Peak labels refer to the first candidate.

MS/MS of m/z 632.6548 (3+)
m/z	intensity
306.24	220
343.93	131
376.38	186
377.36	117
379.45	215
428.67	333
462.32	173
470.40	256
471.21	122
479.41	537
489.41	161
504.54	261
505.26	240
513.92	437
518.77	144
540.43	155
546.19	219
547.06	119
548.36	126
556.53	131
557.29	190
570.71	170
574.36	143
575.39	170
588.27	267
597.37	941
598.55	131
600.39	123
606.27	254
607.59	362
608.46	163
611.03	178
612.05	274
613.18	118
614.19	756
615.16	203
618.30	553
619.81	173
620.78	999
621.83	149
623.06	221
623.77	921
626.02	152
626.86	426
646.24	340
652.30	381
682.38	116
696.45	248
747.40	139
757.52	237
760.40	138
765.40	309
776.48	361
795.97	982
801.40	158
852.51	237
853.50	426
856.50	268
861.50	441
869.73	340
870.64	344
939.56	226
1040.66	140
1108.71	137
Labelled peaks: y2 +MR 306.24, y4 +QA 505.26, y5 +M(ox) 652.30, y6 +I 765.40, y7 +S 852.51, y8 +S 939.56, y9 +T 1040.66, y10^2 +V 570.71, y11^2 +A 606.27, b5 757.52, b6 +V 856.50, b7^2 +T 479.41, b10^2 +SSI 623.06, b13^2 +M(ox)QA 795.97, b14^2 +M 861.50, y6-H2O 747.40, b8-H2O^2 513.92, y8^2 or b7-H2O^2 470.40, b11^2 or y13-H2O^2 696.45, b12^2 or y14-H2O^2 760.40, p-H2O^3 626.86
Assignment: (tmt)-EQQAAVTSSIM(ox)QAMR (99%)
PTMs: a TMT 6/10/11-plex tag on the N-terminus and oxidation on M11
Precursor error: -0.9 ppm
Explained intensity: 36%
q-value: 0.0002
Protein match: Enhancer of mRNA-decapping protein 4 (EDC4, Q6P2E9)
Position in protein: 1233-1247
Species: Homo sapiens
Measured neutral mass: 1894.943 Da
Order not fixed by the main ion series: E1-A4, Q12-A13

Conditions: Organism(s): Homo sapiens. Protein digestion was performed with trypsin. The instrument was Orbitrap Fusion Lumos, and the fragmentation method was CID. MS2 resolution: low (0.5 m/z tolerance).